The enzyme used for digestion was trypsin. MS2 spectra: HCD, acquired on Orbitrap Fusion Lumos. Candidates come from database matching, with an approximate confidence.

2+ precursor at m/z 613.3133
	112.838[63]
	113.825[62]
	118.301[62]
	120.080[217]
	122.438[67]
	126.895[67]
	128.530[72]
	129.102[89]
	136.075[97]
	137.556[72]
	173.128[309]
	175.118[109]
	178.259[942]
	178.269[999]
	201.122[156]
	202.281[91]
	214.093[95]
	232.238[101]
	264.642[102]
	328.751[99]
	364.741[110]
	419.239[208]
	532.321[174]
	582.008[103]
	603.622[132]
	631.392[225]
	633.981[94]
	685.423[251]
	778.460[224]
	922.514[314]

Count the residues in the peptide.
11 residues in total.

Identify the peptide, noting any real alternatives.
DSTGSFVLPFR
Estimated confidence: 0.99

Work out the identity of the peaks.
y1 = 175.118; y3 = 419.239; y4 = 532.321; y5 = 631.392; y6 = 778.460; y8 = 922.514; immonium F = 120.080

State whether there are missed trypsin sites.
Count: 0.

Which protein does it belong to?
C9orf72-SMCR8 complex subunit (C9orf72, A0A8I5NPV2, Papio anubis), residues 286 to 296.